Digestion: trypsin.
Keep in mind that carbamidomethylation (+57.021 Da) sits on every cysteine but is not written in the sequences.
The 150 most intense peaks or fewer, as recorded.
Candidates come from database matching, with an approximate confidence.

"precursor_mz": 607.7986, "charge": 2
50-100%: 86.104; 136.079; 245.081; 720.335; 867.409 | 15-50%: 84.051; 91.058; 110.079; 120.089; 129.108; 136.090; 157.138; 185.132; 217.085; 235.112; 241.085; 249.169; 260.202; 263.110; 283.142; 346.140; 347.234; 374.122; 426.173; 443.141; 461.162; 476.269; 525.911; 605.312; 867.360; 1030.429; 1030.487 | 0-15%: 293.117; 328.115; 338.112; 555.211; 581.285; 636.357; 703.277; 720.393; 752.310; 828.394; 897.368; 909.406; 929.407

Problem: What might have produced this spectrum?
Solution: ALYFDEESLK
Confidence: almost certain
Also possible: none found

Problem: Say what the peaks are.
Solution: 260.202 = y(2), 347.234 = y(3), 476.269 = y(4), 605.312 = y(5), 720.335 = y(6), 867.409 = y(7), 1030.487 = y(8), 185.132 = b(2), 157.138 = a(2), 374.122 = int DEE, 426.173 = int YFD, 555.211 = int YFDE, 136.079 = immonium Y